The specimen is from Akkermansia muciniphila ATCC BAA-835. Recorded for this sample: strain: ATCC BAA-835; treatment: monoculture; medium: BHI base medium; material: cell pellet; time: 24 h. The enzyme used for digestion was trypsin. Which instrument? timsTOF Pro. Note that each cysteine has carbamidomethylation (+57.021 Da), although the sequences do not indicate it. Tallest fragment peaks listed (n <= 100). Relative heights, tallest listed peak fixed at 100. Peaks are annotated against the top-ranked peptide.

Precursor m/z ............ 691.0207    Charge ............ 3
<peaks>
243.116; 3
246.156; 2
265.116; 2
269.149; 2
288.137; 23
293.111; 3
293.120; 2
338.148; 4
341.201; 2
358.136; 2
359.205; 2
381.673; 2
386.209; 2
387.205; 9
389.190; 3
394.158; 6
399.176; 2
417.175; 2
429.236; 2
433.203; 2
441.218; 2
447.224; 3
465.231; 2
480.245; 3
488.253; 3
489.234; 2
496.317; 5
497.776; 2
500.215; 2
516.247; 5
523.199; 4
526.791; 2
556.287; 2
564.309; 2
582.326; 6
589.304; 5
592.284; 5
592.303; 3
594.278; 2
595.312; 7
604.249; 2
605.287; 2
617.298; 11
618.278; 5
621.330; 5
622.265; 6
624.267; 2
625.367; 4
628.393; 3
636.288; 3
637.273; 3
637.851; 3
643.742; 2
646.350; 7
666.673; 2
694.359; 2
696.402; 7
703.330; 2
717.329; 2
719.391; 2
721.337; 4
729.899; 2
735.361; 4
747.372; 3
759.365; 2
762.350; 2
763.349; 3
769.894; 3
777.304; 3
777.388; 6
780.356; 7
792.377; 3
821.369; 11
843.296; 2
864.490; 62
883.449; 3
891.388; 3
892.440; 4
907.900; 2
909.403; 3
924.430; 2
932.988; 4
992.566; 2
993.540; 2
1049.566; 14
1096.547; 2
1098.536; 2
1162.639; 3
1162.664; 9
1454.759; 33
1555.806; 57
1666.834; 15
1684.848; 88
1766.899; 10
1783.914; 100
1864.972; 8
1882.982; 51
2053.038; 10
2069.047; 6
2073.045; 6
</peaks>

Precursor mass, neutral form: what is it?
2070.040 Da, which is the difference m/z − 1.00728 multiplied by 3.

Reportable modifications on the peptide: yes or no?
No reportable modification.

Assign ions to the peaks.
y4 (496.32); y5 +E (625.37); y6 +A (696.40); y8 +PA (864.49); y10 +GQ (1049.57); y11 +I (1162.66); y12^2 +E (646.35); y13 +Y (1454.76); y14 +T (1555.81); y15 +E (1684.85); y16 +V (1783.91); y16^3 (595.31); y17 +V (1882.98); b3 +GMV (288.14); b4 +V (387.21); b5 +E (516.25); b6 +T (617.30); b7 +Y (780.36); b8 +E (909.40); y14-NH3^2 (769.89); y15-H2O (1666.83); y16-NH3 (1766.90); y16-H2O^2 (883.45); y17-H2O (1864.97); y17-H2O^2 (932.99); b7-H2O (762.35); b8-H2O (891.39); a5 (488.25); a6 (589.30); internal TY (265.12); internal YE (293.11); internal ETY (394.16); internal VVET (429.24); internal ETYE (523.20)

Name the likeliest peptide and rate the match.
GMVVETYEIGQPAAEHLVK - 0.99